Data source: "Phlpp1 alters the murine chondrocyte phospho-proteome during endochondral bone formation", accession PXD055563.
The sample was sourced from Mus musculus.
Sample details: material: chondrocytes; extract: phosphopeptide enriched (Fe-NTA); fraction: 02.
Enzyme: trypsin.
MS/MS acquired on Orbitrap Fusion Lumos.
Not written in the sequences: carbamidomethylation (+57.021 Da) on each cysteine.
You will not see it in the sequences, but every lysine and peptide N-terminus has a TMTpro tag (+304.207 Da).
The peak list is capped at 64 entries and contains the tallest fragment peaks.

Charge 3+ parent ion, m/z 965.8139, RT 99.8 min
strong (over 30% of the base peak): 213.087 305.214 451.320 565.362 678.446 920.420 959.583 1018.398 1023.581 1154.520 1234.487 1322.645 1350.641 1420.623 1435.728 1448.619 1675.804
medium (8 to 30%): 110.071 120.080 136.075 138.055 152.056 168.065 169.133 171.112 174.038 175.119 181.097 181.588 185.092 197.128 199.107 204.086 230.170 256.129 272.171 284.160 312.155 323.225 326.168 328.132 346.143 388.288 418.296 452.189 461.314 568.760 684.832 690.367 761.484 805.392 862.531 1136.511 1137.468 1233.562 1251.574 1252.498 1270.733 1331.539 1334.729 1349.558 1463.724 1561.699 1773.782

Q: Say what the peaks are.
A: 120.080 = immonium F, 169.133 = int PV-CO, 171.112 = int PT-CO, 181.097 = int PT-H2O, 185.092 = int SP, 197.128 = int PV, 199.107 = int PT, 213.087 = int PD, 284.160 = int SPV, 305.214 = tag ion, 312.155 = int PDV, 326.168 = int LPD, 328.132 = int PTM[Oxidation]-H2O, 346.143 = int PTM[Oxidation], 451.320 = y1+, 452.189 = b4++, 461.314 = b1+, 565.362 = y2+, 678.446 = y3+, 690.367 = b3-H3PO4+, 761.484 = y4-CH4SO+, 805.392 = b4-H3PO4+, 862.531 = y5-CH4SO+, 920.420 = b5-H3PO4+, 959.583 = y6-CH4SO+, 1018.398 = b5+, 1023.581 = y6+, 1154.520 = b7-H3PO4+, 1234.487 = b7-H2O+, 1251.574 = b8-H3PO4+, 1252.498 = b7+, 1270.733 = y9-CH4SO+, 1331.539 = b8-H2O+, 1334.729 = y9+, 1349.558 = b8+, 1350.641 = b9-H3PO4+, 1420.623 = a9+, 1448.619 = b9+, 1463.724 = b10-H3PO4+, 1561.699 = b10+, 1675.804 = b12-H3PO4+, 1773.782 = b12+

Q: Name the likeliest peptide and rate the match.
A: RCS[Phospho]DDFSPVLPDVPTM[Oxidation]INK 99%

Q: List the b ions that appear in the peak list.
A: b1, b4, b5, b7, b8, b9, b10 and b12.

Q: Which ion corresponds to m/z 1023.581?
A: The signal at m/z 1023.581 is annotated y6+: the last 6 residues (PTMINK), charge 1+.

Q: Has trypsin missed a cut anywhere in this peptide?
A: Cleavage did not occur after R1; the total is 1.

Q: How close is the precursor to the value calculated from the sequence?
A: The theoretical m/z is 965.8141, which gives an error of -0.2 ppm.